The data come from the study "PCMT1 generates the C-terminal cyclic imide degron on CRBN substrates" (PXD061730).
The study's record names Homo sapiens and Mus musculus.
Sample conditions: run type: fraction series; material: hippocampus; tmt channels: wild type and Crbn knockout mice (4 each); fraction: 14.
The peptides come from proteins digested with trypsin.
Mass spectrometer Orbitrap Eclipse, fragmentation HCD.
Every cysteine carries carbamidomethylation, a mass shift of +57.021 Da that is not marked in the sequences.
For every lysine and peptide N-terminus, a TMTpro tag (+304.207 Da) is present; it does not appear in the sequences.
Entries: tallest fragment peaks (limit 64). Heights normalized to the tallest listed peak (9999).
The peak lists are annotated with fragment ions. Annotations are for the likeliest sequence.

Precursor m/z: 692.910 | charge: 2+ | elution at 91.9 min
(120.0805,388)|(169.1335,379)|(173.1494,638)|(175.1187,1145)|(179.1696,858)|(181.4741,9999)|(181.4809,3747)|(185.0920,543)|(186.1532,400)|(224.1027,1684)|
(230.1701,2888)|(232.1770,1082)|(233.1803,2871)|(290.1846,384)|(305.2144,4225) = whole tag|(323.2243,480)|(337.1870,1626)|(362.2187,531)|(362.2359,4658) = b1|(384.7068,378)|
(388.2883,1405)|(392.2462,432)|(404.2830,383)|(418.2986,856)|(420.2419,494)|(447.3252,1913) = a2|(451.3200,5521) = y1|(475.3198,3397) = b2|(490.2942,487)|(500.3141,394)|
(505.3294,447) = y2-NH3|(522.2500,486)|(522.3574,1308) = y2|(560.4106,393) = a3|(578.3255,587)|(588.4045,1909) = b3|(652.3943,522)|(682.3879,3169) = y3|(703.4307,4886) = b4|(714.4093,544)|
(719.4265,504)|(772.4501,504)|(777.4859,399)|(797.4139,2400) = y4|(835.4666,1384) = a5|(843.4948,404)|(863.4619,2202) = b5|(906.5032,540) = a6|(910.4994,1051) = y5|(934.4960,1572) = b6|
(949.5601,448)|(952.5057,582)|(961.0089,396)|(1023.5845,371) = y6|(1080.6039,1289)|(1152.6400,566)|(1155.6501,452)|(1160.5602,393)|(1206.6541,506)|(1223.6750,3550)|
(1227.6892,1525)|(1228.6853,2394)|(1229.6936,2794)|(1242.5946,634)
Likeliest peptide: GLLDCAK
Est. probability: 99%
Mods: only the fixed ones
Formula: C48[13C]14H107N11[15N]4O17S
Monoisotopic mass: 1383.8041 Da
Backbone bonds with an ion: 6 of 6
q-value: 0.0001
Protein: Mitochondrial adenyl nucleotide antiporter SLC25A23 (Slc25a23, Q6GQS1)
Position in protein: 316-322
Neutral mass: 1383.805 Da
Order not shown by the fragments: none